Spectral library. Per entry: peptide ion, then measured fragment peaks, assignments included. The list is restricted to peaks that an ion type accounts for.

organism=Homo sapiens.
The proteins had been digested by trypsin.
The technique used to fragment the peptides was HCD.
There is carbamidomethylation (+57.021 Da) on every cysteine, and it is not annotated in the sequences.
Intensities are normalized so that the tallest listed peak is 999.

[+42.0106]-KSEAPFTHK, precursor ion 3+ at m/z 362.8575
629.339 831 = y5
532.286 841 = y4
514.282 131 = y4-18
458.224 712 = b4
441.197 432 = b4-17
440.218 156 = b4-18
387.187 999 = b3
386.184 89 = internal FTH
385.219 692 = y3
370.158 315 = b3-17
369.177 244 = b3-18
367.211 64 = y3-18
357.180 260 = parent-17^3+
315.174 880 = y5^2+
306.169 228 = y5-18^2+
284.172 633 = y2
266.161 218 = y2-18
258.146 221 = b2
245.129 87 = internal PF
240.135 142 = b2-18
239.114 302 = internal TH
217.134 121 = internal PF-28
217.082 91 = internal SE
211.119 107 = internal TH-28
171.113 90 = b1
169.097 47 = internal AP
147.113 144 = y1
143.118 230 = a1
130.086 109 = y1-17
129.102 181 = y1-18
120.081 203 = imm F
110.071 578 = imm H
102.055 225 = imm E
Confidence: 99%

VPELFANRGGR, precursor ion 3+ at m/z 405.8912
613.314 88 = y6-17
558.799 789 = y10^2+
550.288 36 = y10-17^2+
549.799 27 = y10-18^2+
542.277 44 = y5-17
510.273 999 = y9^2+
501.268 89 = y9-18^2+
445.751 834 = y8^2+
389.209 251 = y7^2+
372.868 916 = y10^3+
340.186 30 = internal PEL
315.675 46 = y6^2+
289.162 22 = y3
243.135 25 = internal EL
227.102 206 = internal PE
215.139 26 = internal EL-28
199.107 145 = internal PE-28
197.128 30 = b2
169.133 48 = a2
120.081 117 = imm F
112.087 13 = imm R-17
Confidence: 99%

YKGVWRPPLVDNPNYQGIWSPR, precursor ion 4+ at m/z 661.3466
1006.508 180 = y8
992.997 130 = b17^2+
984.493 66 = b17-17^2+
900.456 177 = b15^2+
843.448 348 = y7
826.415 116 = y7-17
818.928 226 = b14^2+
810.417 172 = b14-17^2+
790.430 59 = b6
764.377 129 = y13-18^2+
715.388 999 = y6
713.385 727 = b12^2+
658.364 158 = y5
656.360 68 = b11^2+
545.283 784 = y4
359.200 189 = y3
292.164 213 = b2
175.118 118 = y1
136.076 642 = imm Y
Confidence: 99%